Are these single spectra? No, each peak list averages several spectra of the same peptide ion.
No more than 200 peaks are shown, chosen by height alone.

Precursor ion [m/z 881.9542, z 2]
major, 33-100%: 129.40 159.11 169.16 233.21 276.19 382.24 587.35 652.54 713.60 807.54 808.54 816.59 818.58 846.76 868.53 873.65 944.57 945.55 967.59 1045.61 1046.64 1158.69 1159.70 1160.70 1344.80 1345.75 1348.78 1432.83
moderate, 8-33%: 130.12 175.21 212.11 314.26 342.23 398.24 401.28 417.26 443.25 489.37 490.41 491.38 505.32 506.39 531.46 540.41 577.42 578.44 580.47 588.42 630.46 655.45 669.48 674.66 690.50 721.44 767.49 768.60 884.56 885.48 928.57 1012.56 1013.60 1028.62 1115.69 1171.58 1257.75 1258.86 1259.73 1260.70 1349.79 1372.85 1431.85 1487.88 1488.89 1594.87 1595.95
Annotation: b_2 = 169.16, y_2 = 276.19, b_3-18 = 314.26, b_4-18 = 401.28, b_5 = 506.39, a_6 = 577.42, b_6-18 = 587.35, b_6-18 13C = 588.42, b_12^2 = 630.46, a_7 = 690.50, y_7 = 807.54, y_7 13C = 808.54, y_15^2 = 846.76, a_9 = 928.57, y_8 = 944.57, y_8 13C = 945.55, b_10 = 1013.60, y_9-17 = 1028.62, y_9 = 1045.61, y_9 13C = 1046.64, y_10 = 1158.69, y_10 13C = 1159.70, y_11 = 1257.75, y_11 13C = 1258.86, b_12 = 1259.73, b_12 13C = 1260.70, y_12 = 1344.80, b_13 = 1372.85, y_13 = 1431.85, y_13 13C = 1432.83, b_14 = 1487.88, b_14 13C = 1488.89, y_14 = 1594.87, y_14 13C = 1595.95
Assignment: APYSSVITHGFVLDEK
Confidence: 99%
Lower-ranked matches: none
Modified residues: none
Elemental formula: C81H123N19O25
Backbone bonds with an ion: 13 of 15
Order not fixed by the main ion series: F11-V12, E15-K16

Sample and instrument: Sample from Zea mays. These are HCD spectra. Fragments were measured at unit resolution, so match them within 0.5 m/z.